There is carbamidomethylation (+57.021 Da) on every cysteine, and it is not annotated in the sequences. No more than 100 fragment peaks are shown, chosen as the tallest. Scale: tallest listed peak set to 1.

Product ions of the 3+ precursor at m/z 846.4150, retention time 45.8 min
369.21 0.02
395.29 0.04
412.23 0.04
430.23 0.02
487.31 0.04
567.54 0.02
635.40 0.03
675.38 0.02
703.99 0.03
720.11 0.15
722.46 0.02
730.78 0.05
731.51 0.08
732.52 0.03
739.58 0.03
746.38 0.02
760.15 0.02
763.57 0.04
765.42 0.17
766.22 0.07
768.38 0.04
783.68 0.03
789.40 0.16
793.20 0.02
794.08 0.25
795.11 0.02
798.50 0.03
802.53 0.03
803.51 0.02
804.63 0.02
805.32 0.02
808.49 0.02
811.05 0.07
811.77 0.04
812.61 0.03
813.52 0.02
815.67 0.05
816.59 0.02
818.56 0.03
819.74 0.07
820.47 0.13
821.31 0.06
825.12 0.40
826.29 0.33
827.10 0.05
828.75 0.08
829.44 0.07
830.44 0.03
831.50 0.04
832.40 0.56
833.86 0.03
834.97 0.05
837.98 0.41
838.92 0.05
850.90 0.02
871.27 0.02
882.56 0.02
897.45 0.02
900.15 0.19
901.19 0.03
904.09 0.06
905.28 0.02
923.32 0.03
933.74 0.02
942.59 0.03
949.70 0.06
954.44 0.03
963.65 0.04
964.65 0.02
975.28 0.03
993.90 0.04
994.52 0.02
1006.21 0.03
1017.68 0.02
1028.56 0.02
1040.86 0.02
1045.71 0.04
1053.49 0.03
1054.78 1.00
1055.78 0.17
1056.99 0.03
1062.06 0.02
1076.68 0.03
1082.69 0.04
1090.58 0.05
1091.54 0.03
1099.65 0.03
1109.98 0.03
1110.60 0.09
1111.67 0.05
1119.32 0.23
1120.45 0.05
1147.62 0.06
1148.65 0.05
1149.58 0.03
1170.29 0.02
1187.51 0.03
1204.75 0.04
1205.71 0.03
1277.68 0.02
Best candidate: (+43.01)-EKEPIVGSTDYGKDEDSAEALLK - 80% / EK(+43.01)EPIVGSTDYGKDEDSAEALLK - 10%
Assignments (top candidate):
mz,ion
1054.78,y20(2+)
1119.32,y21(2+)
900.15,y17(2+)
789.40,y22(3+)
720.11,y13(2+)
731.51,y7
1090.58,y10
1091.54,y10 iso1
732.52,y7 iso1
1099.65,b10
430.23,b3

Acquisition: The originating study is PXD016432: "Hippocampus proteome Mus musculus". The specimen is from Mus musculus. The sample was digested using trypsin. Instrument: Orbitrap Fusion ETD; fragmentation: CID. The fragment scans are low resolution (about ±0.5 m/z).